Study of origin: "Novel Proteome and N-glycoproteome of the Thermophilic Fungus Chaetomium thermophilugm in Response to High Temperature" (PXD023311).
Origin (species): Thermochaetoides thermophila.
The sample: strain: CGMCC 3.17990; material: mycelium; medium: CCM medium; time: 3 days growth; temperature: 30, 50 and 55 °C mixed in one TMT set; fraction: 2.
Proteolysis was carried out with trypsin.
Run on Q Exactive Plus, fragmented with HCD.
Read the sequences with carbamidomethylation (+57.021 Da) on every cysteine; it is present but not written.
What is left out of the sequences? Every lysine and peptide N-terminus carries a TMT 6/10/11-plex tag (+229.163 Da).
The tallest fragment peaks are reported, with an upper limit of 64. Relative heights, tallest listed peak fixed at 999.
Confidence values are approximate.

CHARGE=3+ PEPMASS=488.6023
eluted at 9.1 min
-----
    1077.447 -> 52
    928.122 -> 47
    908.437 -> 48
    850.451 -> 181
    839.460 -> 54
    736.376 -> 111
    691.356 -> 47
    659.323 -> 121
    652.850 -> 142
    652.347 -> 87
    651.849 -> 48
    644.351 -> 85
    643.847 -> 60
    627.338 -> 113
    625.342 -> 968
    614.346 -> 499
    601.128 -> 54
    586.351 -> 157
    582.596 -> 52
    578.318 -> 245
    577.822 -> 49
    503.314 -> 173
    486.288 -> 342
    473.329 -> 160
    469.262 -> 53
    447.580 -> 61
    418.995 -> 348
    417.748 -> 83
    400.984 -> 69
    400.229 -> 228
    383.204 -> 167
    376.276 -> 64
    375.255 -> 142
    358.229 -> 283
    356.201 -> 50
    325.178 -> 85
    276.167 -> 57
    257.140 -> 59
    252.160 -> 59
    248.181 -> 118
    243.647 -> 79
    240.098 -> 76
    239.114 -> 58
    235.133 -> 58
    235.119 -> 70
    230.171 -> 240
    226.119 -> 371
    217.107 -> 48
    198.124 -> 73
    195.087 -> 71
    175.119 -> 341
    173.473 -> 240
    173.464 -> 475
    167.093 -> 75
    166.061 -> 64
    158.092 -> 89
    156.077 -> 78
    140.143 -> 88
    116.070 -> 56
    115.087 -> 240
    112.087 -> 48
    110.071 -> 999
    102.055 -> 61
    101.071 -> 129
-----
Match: QQQPQPQPQR
Reliability: almost certain, 99%
Alternative assignments: nothing close
Elemental formula: C59[13C]4H103N20[15N]O19; Precursor mass error: +0.5 ppm; Intensity explained: 39%; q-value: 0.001; Taxon: Chaetomium thermophilum; Observed mass: 1462.785 Da; Order not shown by the fragments: P4-Q5, P6-Q7, P8-Q9
Peak assignments: {"175.119": "y1", "400.229": "y3", "625.342": "y5", "850.451": "y7", "358.229": "b1", "486.288": "b2", "614.346": "b3", "839.460": "b5", "158.092": "y1-NH3", "383.204": "y3-NH3", "736.376": "y6-NH3", "469.262": "b2-NH3", "586.351": "a3", "101.071": "imm(Q)", "112.087": "imm(R-NH3)", "230.171": "intact tag"}